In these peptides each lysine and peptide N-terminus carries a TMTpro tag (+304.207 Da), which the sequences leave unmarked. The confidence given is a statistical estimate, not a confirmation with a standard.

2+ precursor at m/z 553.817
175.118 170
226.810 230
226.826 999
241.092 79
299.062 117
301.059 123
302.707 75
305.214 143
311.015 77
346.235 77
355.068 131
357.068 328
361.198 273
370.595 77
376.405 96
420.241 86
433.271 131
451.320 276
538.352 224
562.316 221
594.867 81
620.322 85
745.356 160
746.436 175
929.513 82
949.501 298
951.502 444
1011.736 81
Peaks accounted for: none made
Interpretation: unknown
Neutral mass: 1105.619 Da

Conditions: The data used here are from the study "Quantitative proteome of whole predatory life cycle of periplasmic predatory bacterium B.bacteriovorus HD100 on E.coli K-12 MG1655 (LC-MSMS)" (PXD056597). The sample originates from Bdellovibrio bacteriovorus HD100. Conditions of this sample: strain: HD100 and K-12 MG1655; material: cell pellet; genotype: wild type; medium: Ca/HEPES buffer. The peptides come from proteins digested with trypsin. Spectra from Orbitrap Fusion Lumos.